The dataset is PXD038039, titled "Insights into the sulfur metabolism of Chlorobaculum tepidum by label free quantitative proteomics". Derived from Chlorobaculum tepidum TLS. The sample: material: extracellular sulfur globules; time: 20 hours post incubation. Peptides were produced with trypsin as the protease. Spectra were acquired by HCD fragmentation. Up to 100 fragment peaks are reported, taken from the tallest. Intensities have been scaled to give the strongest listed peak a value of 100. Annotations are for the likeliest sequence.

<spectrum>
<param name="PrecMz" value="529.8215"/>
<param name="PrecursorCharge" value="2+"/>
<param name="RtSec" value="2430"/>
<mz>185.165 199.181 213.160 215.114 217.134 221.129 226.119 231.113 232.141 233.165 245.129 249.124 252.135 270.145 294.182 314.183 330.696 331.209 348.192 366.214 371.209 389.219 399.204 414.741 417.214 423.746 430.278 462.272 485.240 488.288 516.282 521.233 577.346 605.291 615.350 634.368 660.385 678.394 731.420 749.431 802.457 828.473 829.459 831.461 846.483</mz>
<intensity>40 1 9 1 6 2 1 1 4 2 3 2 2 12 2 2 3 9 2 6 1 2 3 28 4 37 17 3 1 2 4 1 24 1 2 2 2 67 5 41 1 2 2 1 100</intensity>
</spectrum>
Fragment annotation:
y2: 232.141
y3: 331.209
y4: 430.278
y5: 577.346
y6: 678.394
y7: 749.431
y8: 846.483
y8²⁺: 423.746
b2: 213.160
y2-NH3: 215.114
y3-NH3: 314.183
y6-H2O: 660.385
y6-H2O²⁺: 330.696
y7-H2O: 731.420
y7-H2O²⁺: 366.214
y8-H2O: 828.473
y8-NH3: 829.459
y8-H2O²⁺: 414.741
a2: 185.165
int TF-CO: 221.129
int TF-H2O: 231.113
int TF: 249.124
int PAT-H2O: 252.135
int PAT: 270.145
int TFV: 348.192
int PATF: 417.214
int PATFV: 516.282
int PATFVV: 615.350
Assignment: VIPATFVVGR
Reliability: very high
Modified residues: none; Theoretical neutral mass: 1057.6284 Da; Mass error: +0.0 ppm; Matched intensity: 93%; Bond coverage: 7 of 9; From protein: Thiol:disulfide interchange protein, thioredoxin family (CT1023, Q8KDM3); Position in protein: 145-154; Taxon: Chlorobaculum tepidum